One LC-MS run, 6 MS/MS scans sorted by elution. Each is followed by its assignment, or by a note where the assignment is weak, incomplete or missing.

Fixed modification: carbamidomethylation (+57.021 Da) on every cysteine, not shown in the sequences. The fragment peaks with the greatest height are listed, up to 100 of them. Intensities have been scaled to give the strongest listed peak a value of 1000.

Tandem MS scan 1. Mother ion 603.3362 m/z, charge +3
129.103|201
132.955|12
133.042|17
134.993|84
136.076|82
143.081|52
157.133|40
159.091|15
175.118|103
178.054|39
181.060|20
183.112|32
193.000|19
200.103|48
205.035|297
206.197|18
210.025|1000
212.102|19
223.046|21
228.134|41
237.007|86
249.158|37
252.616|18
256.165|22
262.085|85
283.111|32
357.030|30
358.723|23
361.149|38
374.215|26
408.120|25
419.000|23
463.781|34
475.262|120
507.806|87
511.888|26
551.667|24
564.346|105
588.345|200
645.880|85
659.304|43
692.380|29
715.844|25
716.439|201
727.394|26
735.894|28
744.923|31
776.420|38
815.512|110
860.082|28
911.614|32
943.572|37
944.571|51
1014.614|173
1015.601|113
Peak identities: 175.118 (y(1) +R); 374.215 (y(3) +AQ); 475.262 (y(4) +T); 588.345 (y(5) +L); 716.439 (y(6) +K); 358.723 (y(6)^2); 815.512 (y(7) +V); 943.572 (y(8) +Q); 1014.614 (y(9) +A); 507.806 (y(9)^2); 564.346 (y(10)^2 +I); 645.880 (y(11)^2 +Y); 776.420 (y(13)^2 +NM[Oxidation]); 143.081 (b(2) +AA); 256.165 (b(3) +L); 136.076 (imm Y); 944.571 (y(8) 13C)
Proposed sequence: AALNM[Oxidation]YIAQVKLTAQR as its M+1 isotope
P(correct): 0.99
Measured neutral mass: 1806.987 Da (M+1 peak)
Residues whose order the peaks leave open: N4-M5, A14-Q15

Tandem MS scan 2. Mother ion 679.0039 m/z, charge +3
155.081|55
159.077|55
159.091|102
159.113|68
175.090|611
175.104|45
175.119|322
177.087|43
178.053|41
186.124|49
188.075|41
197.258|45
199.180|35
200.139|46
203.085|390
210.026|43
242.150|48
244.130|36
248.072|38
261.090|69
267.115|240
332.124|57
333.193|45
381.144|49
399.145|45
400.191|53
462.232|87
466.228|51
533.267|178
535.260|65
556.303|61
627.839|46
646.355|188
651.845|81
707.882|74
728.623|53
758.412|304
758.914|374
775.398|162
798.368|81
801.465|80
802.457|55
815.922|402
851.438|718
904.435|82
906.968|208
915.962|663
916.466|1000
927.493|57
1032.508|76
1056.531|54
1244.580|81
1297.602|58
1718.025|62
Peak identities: 175.119 (y(1) +R); 462.232 (y(4) +SAE); 533.267 (y(5) +A); 646.355 (y(6) +L); 775.398 (y(7) +E); 904.435 (y(8) +E); 1032.508 (y(9) +Q); 707.882 (y(12)^2 +IRL); 758.412 (y(13)^2 +T); 815.922 (y(14)^2 +D); 851.438 (y(15)^2 +A); 915.962 (y(16)^2 +E); 203.085 (b(2) +AM); 332.124 (b(3) +E); 906.968 (y(16)-18^2); 175.090 (a(2)); 159.077 (internal-AS); 242.150 (internal-LQ); 261.090 (internal-ME); 758.914 (y(13)^2 13C); 916.466 (y(16)^2 13C)
Proposed sequence: AMEADTIRLQEELASAER as its M+2 isotope
P(correct): 0.99
Source protein: Myosin-9 (LOC106564685, A0A1S3L5Z9)
Residues: 1681-1698
Organism: Salmo salar
Measured neutral mass: 2033.990 Da (M+2 peak)
Residues whose order the peaks leave open: A1-M2, I7-L9, S15-E17

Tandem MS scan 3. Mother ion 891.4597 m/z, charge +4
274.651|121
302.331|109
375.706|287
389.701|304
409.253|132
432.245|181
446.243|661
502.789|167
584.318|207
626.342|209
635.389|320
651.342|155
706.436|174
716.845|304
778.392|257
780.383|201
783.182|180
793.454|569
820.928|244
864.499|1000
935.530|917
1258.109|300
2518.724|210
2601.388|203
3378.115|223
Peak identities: 635.389 (y(5)); 706.436 (y(6) +A); 793.454 (y(7) +S); 864.499 (y(8) +A); 935.530 (y(9) +A); 778.392 (b(7)); 389.701 (b(7)^2); 446.243 (b(8)^2 +I); 502.789 (b(9)^2 +I); 584.318 (b(10)^2 +Y); 1258.109 (b(21)^2)
Proposed sequence: LGGREQHIIYTWQGLKCTQ[Deamidated]DELAASAFLTVR
P(correct): 0.30
Close rivals: LGGREQHIIYTWQ[Deamidated]GLKCTQDELAASAFLTVR (confidence 0.30); LGGREQHIIYTWQGLKCTQDELAASAFLTVR as its M+1 isotope (confidence 0.25)
The 1 Da shift has two readings: isotope or deamidation.
Source protein: Macrophage-capping protein (LOC106560322, A0A1S3KJ37)
Residues: 426-456
Organism: Salmo salar
Measured neutral mass: 3561.810 Da

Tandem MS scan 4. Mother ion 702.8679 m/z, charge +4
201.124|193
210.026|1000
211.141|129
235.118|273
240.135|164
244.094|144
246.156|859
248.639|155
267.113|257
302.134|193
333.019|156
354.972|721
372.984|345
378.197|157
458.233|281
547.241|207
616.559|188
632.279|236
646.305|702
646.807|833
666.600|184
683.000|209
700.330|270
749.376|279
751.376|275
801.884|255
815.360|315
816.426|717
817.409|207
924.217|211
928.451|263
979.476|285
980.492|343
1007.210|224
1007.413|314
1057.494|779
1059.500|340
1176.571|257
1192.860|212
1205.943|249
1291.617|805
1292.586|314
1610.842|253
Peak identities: 246.156 (y(2) +AR); 458.233 (y(4) +PD); 700.330 (y(6) +QN); 815.360 (y(7) +D); 928.451 (y(8) +L); 1057.494 (y(9) +E); 1291.617 (y(11) +PH); 646.305 (y(11)^2); 751.376 (y(13)^2 +PL); 801.884 (y(14)^2 +T); 201.124 (b(2) +SL); 816.426 (b(7)); 979.476 (b(8) +Y); 235.118 (internal-PH); 244.094 (internal-DQ); 646.807 (y(11)^2 13C)
Proposed sequence: SLMKLDQYLLTPLPHELDQNPDAR as its M+1 isotope
P(correct): 0.99
Source protein: Chloride intracellular channel protein 2 (clic3, A0A1S3KYR1)
Residues: 135-158
Organism: Salmo salar
Measured neutral mass: 2807.442 Da (M+1 peak)
Residues whose order the peaks leave open: S1-L2, M3-Q7, P12-L13, P14-H15, Q19-N20, P21-D22, A23-R24

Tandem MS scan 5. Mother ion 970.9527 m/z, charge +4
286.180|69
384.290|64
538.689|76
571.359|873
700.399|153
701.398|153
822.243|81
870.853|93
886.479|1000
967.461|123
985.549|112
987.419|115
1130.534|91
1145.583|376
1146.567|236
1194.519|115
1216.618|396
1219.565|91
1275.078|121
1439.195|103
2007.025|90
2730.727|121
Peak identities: 571.359 (y(5)); 286.180 (y(5)^2); 700.399 (y(6) +E); 886.479 (y(7) +W); 985.549 (y(8) +V); 1145.583 (y(9) +C); 1216.618 (y(10) +A); 967.461 (b(9)); 1130.534 (b(10) +Y); 987.419 (b(18)^2); 701.398 (y(6) 13C)
Proposed sequence: AKHAQGGMWYGVDVN[Deamidated]NEDIADNYLACVWEPSIVR as its M+2 isotope
P(correct): 0.30
Close rivals: AKHAQGGMWYGVDVNN[Deamidated]EDIADNYLACVWEPSIVR as its M+2 isotope (confidence 0.30); AKHAQGGMWYGVDVNNEDIADN[Deamidated]YLACVWEPSIVR as its M+2 isotope (confidence 0.15); AKHAQGGMWYGVDVNNEDIADNYLACVWEPSIVR as its M+3 isotope (confidence 0.10)
The 1 Da shift has two readings: isotope or deamidation.
Source protein: T-complex protein 1 subunit eta (cct7, A0A1S3NA46)
Residues: 466-499
Organism: Salmo salar
Measured neutral mass: 3879.782 Da (M+2 peak)

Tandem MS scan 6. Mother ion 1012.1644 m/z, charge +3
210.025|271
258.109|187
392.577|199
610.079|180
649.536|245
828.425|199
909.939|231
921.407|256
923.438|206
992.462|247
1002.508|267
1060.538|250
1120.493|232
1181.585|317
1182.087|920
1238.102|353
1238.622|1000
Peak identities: 921.407 (y(7)); 992.462 (y(8) +A); 1120.493 (y(9) +Q); 1002.508 (y(17)^2); 1181.585 (y(20)^2 +GWD); 1238.102 (y(21)^2 +L); 1182.087 (y(20)^2 13C)
Proposed sequence: AMEQVLGWDSERTLALLQACEEQLSR as its M+1 isotope
P(correct): 0.60
Measured neutral mass: 3033.471 Da (M+1 peak)

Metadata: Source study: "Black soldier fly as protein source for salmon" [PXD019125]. Source species: Salmo salar. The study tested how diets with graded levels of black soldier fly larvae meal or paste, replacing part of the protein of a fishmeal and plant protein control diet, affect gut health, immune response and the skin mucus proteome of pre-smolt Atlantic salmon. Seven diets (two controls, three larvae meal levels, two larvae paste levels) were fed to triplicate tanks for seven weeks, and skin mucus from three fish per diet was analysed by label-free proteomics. Recorded for this sample: material: skin mucus; time: 7 weeks of feeding. Cleavage enzyme: trypsin. Fragment spectra were generated by HCD and measured on Q Exactive.